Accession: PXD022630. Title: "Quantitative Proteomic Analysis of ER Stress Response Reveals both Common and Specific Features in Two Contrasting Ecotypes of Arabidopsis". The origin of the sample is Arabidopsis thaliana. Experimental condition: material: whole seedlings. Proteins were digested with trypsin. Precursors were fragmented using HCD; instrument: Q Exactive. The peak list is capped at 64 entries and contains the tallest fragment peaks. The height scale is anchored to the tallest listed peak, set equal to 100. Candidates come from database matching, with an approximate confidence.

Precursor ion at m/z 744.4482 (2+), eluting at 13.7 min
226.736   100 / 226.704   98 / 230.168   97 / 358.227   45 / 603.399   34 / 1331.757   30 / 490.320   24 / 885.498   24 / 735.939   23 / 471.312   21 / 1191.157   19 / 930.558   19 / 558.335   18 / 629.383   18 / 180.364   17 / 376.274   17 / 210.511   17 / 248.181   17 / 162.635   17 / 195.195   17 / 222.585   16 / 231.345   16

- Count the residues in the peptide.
  It has 9 residues.

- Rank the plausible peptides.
  (+229.16)-QISAQQINK(+229.16) (confident, 99%)

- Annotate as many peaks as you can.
  - whole tag, 230.168
- b1, 358.227
- y1, 376.274
- b2, 471.312
- y2, 490.320
- b3, 558.335
- y3, 603.399
- b4, 629.383
- precursor-NH3++, 735.939
- b6, 885.498
- y6, 930.558

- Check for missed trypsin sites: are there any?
  No missed cleavages.

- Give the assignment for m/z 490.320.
  Ion y2 is the peak at m/z 490.320: the last 2 residues (NK), charge 1+.

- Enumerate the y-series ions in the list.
  y1, y2, y3 and y6.